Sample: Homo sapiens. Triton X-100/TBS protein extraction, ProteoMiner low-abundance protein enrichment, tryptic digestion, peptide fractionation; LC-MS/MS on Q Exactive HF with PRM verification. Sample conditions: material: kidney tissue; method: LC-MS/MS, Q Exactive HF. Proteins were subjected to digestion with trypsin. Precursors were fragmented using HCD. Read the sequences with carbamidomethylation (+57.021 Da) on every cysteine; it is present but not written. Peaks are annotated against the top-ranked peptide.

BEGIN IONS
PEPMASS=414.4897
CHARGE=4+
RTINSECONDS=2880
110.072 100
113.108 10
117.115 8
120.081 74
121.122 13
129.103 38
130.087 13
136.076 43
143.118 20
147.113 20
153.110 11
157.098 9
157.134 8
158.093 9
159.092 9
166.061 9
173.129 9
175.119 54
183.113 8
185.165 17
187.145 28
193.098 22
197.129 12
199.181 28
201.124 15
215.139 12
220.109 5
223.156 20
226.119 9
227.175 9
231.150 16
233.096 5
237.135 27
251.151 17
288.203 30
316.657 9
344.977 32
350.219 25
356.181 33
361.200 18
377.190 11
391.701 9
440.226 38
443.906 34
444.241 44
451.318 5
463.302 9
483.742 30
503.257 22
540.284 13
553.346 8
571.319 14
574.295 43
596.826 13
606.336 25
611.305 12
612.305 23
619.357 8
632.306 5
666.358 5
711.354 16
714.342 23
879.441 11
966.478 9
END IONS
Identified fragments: imm(H) (110.07) | y1 (175.12) | y12^3+i (444.24) | y5 (574.30) | y8^2 (440.23) | y12^3 (443.91) | y6^2 (356.18) | y9^2 (483.74) | a2 (199.18) | internal LVH (350.22) | y4 (503.26) | y6 (711.35) | y11^2 (596.83) | y10^2 (540.28) | y8 (879.44) | b2 (227.18) | y7^2 (391.70) | y9 (966.48) | y1-NH3 (158.09) | b4 (463.30)
Assignment: LLVHILSPAHAAQER
Est. probability: 0.99
Modifications: none | Elemental formula: C74H123N23O20 | Backbone bonds with an ion: 11 of 14 | Protein: Lysosomal-trafficking regulator (LYST, Q99698) | Organism: Homo sapiens | Measured neutral mass: 1653.930 Da